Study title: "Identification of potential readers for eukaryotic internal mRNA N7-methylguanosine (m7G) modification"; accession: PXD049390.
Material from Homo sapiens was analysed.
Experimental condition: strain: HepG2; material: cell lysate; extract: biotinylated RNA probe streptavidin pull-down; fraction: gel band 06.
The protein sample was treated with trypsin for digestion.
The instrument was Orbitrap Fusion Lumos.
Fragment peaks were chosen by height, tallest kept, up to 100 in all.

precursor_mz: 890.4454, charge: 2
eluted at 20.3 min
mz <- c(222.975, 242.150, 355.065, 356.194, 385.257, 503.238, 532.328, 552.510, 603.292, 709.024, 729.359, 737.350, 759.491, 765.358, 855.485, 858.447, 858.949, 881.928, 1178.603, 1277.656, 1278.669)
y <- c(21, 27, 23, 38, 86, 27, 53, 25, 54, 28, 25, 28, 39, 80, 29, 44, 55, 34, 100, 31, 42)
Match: IQNM[Oxidation]VGSC[Carbamidomethyl]DVKFPIR
Match confidence: 99%
Other contenders: none in contention
Monoisotopic mass: 1778.8808 Da | Explained intensity: 50% | Backbone bonds with an ion: 6 of 14 | Organism: Homo sapiens
Fragment ions: 385.26 y3 | 532.33 y4 | 759.49 y6 | 1178.60 y10 | 242.15 b2 | 356.19 b3 | 858.45 precursor-CH4SO++ | 858.95 precursor-CH4SO++ isotope